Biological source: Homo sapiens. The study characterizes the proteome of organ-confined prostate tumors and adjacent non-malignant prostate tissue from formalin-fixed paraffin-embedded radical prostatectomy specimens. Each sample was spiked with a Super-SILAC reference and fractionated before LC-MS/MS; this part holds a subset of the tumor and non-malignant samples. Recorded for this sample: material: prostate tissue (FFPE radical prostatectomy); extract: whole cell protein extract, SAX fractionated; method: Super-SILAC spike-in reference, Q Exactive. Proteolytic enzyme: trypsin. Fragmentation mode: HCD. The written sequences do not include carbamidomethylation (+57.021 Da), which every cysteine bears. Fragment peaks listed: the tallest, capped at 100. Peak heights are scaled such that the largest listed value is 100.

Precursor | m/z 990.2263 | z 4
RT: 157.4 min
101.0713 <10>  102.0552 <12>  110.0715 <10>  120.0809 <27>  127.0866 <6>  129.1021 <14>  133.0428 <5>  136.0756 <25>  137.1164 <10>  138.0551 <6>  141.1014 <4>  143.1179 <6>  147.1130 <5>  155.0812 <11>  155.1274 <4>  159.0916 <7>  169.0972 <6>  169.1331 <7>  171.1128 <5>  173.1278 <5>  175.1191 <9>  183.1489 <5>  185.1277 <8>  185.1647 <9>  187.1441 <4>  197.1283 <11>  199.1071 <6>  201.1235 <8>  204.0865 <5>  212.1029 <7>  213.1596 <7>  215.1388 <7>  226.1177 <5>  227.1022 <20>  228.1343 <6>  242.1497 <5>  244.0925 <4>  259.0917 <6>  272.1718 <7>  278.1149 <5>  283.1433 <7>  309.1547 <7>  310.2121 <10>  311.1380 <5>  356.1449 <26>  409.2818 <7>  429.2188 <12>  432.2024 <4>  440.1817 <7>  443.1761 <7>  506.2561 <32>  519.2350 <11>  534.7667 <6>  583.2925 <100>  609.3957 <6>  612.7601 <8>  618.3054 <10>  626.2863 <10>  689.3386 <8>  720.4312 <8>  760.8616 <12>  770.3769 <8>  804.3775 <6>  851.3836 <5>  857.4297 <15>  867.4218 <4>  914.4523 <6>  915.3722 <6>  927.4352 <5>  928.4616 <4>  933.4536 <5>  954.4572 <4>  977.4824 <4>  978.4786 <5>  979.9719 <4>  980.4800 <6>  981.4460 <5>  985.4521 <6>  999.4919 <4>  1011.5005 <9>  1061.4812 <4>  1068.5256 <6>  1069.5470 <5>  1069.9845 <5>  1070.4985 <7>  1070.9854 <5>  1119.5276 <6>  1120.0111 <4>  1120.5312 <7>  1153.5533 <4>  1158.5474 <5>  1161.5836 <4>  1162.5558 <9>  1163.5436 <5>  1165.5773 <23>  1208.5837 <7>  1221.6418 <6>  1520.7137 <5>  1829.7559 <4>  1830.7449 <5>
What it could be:
1. SGGHSLSPEENEFAEEEPVLVLSPEEPGPGPAAVSCPR 99%
Mods: only the fixed ones | Theoretical neutral mass: 3956.8374 Da | Precursor mass error: +9.8 ppm | Explained intensity: 66% | Backbone bonds with an ion: 17 of 37 | Species: Homo sapiens | Neutral mass: 3956.876 Da | Order taken from the database: S1-S7, P8-E12, F13-E17, P18-L20, V21-L22, P24-E26, P31-A32
Marked peaks: immonium E = 102.0552, immonium H = 110.0715, immonium F = 120.0809, internal PG-CO = 127.0866, immonium C(cam) = 133.0428, internal PA-CO = 141.1014, internal AV-CO = 143.1179, internal PG = 155.0812, internal PA = 169.0972, internal PV-CO = 169.1331, internal AV = 171.1128, internal SL-CO = 173.1278, y1 = 175.1191, internal VL-CO = 185.1647, internal PV = 197.1283, internal PE-CO = 199.1071, internal SL = 201.1235, internal GPG = 212.1029, internal VL = 213.1596, internal GPA = 226.1177, internal PE = 227.1022, internal AAV = 242.1497, internal EN = 244.0925, internal EE = 259.0917, y2 = 272.1718, internal PGPG = 309.1547, internal PVL = 310.2121, internal PEE = 356.1449, internal PVLV = 409.2818, y8++ = 429.2188, y3 = 432.2024, internal SPEE = 443.1761, y10++ = 506.2561, y4 = 519.2350, y11++ = 534.7667, y12++ = 583.2925, internal PVLVLS = 609.3957, b12++ = 612.7601, y5 = 618.3054, b7 = 626.2863, y6 = 689.3386, y15++ = 760.8616, y16++ = 804.3775, y8 = 857.4297, y9 = 914.4523, b17++ = 915.3722, y10 = 1011.5005, y11 = 1068.5256, b20++ = 1069.9845, y12 = 1165.5773, y15 = 1520.7137, b17 = 1829.7559, b17 isotope = 1830.7449